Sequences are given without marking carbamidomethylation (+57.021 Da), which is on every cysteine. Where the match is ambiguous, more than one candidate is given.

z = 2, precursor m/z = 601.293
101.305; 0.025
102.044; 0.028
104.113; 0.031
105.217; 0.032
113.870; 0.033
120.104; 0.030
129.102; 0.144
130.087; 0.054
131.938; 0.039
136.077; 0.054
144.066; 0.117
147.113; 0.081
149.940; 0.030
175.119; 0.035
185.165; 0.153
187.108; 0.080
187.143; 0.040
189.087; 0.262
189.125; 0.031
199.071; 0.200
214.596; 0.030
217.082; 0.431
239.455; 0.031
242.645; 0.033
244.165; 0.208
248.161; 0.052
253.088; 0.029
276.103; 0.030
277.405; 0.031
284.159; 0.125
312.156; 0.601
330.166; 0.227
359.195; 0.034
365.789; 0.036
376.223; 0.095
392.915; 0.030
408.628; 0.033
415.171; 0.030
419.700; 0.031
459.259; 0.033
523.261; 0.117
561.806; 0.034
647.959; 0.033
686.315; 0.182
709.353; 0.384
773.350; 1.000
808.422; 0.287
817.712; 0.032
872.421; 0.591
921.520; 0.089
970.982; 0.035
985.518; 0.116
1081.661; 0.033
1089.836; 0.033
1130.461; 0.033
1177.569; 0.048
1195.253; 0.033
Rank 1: DTLVSYM[Oxidation]QTK
Match confidence: 0.99
Alternative assignments: none found
Modifications: oxidation on M7; Chemical formula: C51H84N12O19S; Intensity explained: 75%; From protein: E3 ubiquitin-protein ligase RNF213 (RNF213, Q63HN8); Organism: Homo sapiens; Residues whose order the peaks leave open: D1-T2
Peak annotations: 129.102 -> y1-H2O+, 130.087 -> y1-NH3+, 136.077 -> immonium Y, 147.113 -> y1+, 187.108 -> int. VS, 189.087 -> a2+, 199.071 -> b2-H2O+, 217.082 -> b2+, 248.161 -> y2+, 276.103 -> int. M[Oxidation]Q, 312.156 -> b3-H2O+, 330.166 -> b3+, 359.195 -> y3-NH3+, 376.223 -> y3+, 459.259 -> y4-CH4SO+, 523.261 -> y4+, 686.315 -> y5+, 709.353 -> y6-CH4SO+, 773.350 -> y6+, 808.422 -> y7-CH4SO+, 872.421 -> y7+, 985.518 -> y8+

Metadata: Derived from Homo sapiens. Proteins were subjected to digestion with trypsin. The experiment used HCD for fragmentation.